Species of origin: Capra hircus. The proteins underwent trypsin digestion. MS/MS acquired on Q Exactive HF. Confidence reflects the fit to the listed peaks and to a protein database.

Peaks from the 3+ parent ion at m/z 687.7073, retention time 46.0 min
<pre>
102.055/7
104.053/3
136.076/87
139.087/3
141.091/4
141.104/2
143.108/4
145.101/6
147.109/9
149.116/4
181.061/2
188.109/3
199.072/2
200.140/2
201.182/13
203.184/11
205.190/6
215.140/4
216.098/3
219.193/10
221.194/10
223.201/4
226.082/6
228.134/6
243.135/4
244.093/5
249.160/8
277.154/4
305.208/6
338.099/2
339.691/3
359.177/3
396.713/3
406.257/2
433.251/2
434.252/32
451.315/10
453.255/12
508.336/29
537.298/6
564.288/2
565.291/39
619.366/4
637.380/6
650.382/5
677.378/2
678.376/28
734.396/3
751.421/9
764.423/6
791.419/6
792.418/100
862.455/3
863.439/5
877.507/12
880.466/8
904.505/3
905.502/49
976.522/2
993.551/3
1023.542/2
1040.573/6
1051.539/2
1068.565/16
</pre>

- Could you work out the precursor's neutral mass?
  The expression (m/z − 1.00728) × 3 evaluates to 2060.100 Da.

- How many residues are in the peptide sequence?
  It has 12 residues.

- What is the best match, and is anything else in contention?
  [iTRAQ8plex]-EMLNLYIENEGK[iTRAQ8plex] (confidence 0.99)

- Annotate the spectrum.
  imm. E 102.06
imm. M 104.05
imm. Y 136.08
LN-CO internal 200.14
IE-CO internal 215.14
EN-CO internal 216.10
EN-H2O internal 226.08
LN internal 228.13
IE internal 243.14
EN internal 244.09
LY-CO internal 249.16
LY internal 277.15
a1 406.26
b1 434.25
y1 451.32
y2 508.34
a2 537.30
b2 565.29
y3-H2O 619.37
y3 637.38
a3 650.38
b3 678.38
y4-NH3 734.40
y4 751.42
a4 764.42
b4 792.42
y5-H2O 862.46
y5-NH3 863.44
a5 877.51
y5 880.47
b5 905.50
y6-NH3 976.52
y6 993.55
a6 1040.57
b6-NH3 1051.54
b6 1068.57

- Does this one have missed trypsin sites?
  No, none.

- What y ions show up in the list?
  y1, y2, y3, y4, y5 and y6.